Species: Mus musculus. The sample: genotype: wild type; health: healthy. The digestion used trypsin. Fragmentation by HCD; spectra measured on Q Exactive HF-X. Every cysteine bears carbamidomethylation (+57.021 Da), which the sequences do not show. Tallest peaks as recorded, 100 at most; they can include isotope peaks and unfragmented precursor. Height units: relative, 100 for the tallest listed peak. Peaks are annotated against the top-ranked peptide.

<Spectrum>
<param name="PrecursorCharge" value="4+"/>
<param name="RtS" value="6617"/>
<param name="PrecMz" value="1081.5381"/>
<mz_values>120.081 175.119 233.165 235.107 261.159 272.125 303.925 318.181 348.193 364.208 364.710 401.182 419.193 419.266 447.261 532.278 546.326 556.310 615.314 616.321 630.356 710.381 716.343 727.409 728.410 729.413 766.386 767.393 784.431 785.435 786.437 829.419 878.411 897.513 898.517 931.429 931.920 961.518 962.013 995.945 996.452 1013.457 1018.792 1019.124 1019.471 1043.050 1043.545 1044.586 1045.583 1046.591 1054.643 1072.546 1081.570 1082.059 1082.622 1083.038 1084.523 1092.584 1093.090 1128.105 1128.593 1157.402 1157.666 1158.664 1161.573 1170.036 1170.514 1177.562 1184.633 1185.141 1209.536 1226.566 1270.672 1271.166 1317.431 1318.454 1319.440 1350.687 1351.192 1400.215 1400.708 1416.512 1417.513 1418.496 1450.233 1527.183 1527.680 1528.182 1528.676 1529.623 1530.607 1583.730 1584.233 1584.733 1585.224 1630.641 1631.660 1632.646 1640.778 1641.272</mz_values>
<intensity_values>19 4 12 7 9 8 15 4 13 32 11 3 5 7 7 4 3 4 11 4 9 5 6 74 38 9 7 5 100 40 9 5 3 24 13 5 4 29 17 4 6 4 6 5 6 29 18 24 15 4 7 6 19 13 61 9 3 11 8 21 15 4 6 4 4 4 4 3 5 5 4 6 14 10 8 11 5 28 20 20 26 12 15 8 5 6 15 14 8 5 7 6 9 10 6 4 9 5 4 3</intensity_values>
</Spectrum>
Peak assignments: 175.119 -> y(1)+, 630.356 -> y(6)+, 727.409 -> y(7)+, 364.208 -> y(7)++, 784.431 -> y(8)+, 897.513 -> y(9)+, 1044.586 -> y(10)+, 1157.666 -> y(11)+, 766.386 -> b(8)+, 931.429 -> b(18)++, 995.945 -> b(19)++, 1527.183 -> b(28)++, 1583.730 -> b(29)++, 710.381 -> y(7)-NH3+, 272.125 -> int(PSS), 318.181 -> int(GFL), 348.193 -> int(FLS), 120.081 -> imm F, 364.710 -> y(7)++ M+1, 728.410 -> y(7)+ M+1, 729.413 -> y(7)+ M+2, 767.393 -> b(8)+ M+1, 785.435 -> y(8)+ M+1, 786.437 -> y(8)+ M+2, 898.517 -> y(9)+ M+1, 996.452 -> b(19)++ M+1, 1045.583 -> y(10)+ M+1, 1046.591 -> y(10)+ M+2, 1158.664 -> y(11)+ M+1, 1527.680 -> b(28)++ M+1, 1528.182 -> b(28)++ M+2, 1528.676 -> b(28)++ M+3, 1584.233 -> b(29)++ M+1, 1584.733 -> b(29)++ M+2, 1585.224 -> b(29)++ M+3
Assignment: SSAAQAIHPGYGFLSENMEFAELCKQEGIIFIGPPSSAIR
Match confidence: probable
Molecular formula: C193H296N50O59S2
Calculated mass: 4322.1140 Da
Precursor error: +2.1 ppm
Intensity explained: 46%
Protein: Methylcrotonoyl-CoA carboxylase subunit alpha, mitochondrial (Mccc1, Q99MR8)
Neutral mass: 4322.123 Da